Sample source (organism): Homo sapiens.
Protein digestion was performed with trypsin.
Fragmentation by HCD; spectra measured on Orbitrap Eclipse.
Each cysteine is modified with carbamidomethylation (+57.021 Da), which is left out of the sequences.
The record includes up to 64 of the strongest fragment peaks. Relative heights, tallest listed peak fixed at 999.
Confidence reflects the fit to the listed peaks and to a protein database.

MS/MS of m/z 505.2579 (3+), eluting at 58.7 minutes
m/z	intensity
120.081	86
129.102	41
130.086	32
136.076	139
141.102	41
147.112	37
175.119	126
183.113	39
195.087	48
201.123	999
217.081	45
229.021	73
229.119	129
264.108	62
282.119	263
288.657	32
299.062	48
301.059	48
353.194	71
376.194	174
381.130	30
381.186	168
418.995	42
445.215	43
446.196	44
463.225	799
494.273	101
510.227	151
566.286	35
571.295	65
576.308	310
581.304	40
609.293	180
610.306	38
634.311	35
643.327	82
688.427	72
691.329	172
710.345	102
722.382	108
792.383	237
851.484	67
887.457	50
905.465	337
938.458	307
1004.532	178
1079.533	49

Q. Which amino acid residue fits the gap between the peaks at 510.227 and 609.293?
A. The gap is 99.066, which matches valine (V), residue mass 99.068.

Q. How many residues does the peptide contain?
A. 14 residues.

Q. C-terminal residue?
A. Arginine (R)

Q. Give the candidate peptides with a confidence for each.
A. DLSGHVLTDISSNR
Match confidence: 99%

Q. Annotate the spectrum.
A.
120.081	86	none
129.102	41	none
130.086	32	none
136.076	139	none
141.102	41	none
147.112	37	none
175.119	126	y1
183.113	39	none
195.087	48	int. GH
201.123	999	a2
217.081	45	int. TD
229.021	73	none
229.119	129	b2
264.108	62	int. SGH-H2O
282.119	263	int. SGH
288.657	32	y5++
299.062	48	none
301.059	48	none
353.194	71	none
376.194	174	y3
381.130	30	none
381.186	168	int. SGHV
418.995	42	none
445.215	43	y4-H2O
446.196	44	y4-NH3
463.225	799	y4
494.273	101	none
510.227	151	b5
566.286	35	none
571.295	65	y10++
576.308	310	y5
581.304	40	a6
609.293	180	b6
610.306	38	none
634.311	35	none
643.327	82	y12++
688.427	72	none
691.329	172	y6
710.345	102	none
722.382	108	b7
792.383	237	y7
851.484	67	none
887.457	50	y8-H2O
905.465	337	y8
938.458	307	b9
1004.532	178	y9
1079.533	49	none

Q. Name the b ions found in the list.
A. b2, b5, b6, b7 and b9.

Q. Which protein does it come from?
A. Protein ZNF365 (ZNF365, Q70YC5), residues 303 to 316.